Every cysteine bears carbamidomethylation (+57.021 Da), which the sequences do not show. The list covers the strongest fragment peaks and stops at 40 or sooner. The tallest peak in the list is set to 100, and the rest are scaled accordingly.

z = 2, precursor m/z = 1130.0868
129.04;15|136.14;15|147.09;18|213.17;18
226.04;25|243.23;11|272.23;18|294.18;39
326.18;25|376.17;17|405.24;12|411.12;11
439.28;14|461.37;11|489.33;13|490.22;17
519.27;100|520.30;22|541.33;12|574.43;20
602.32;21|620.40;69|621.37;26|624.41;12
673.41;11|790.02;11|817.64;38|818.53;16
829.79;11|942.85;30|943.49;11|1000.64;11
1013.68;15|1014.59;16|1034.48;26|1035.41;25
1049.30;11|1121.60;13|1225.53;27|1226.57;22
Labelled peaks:
m/z 519.27: y4
m/z 620.40: y5
m/z 294.18: y2
m/z 942.85: y17 2+
m/z 1225.53: b11
m/z 1034.48: y9
m/z 621.37: y5 iso1
m/z 520.30: y4 iso1
m/z 1226.57: b11 iso1
m/z 602.32: b5
m/z 147.09: y1
m/z 376.17: b3
m/z 129.04: y1-H2O
m/z 1013.68: b9
m/z 489.33: b4
m/z 405.24: y3-NH3
m/z 673.41: a6
m/z 243.23: b2-H2O
Putative peptide: YPDLLVGVRPN[+0.9840]GLEDTPQFK (good)
Modifications: deamidation on N11
Chemical formula: C103H159N25O32
Calculated mass: 2258.1583 Da
Precursor mass error: +0.3 ppm
Observed mass: 2258.159 Da

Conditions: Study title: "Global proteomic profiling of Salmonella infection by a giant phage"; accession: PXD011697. Conditions of this sample: organism: Salmonella enterica serovar Typhimurium; material: cells; medium: M9CA medium with glucose. Cleavage enzyme: trypsin. These spectra were measured on Orbitrap Fusion Lumos. MS2 resolution: low (0.5 m/z tolerance).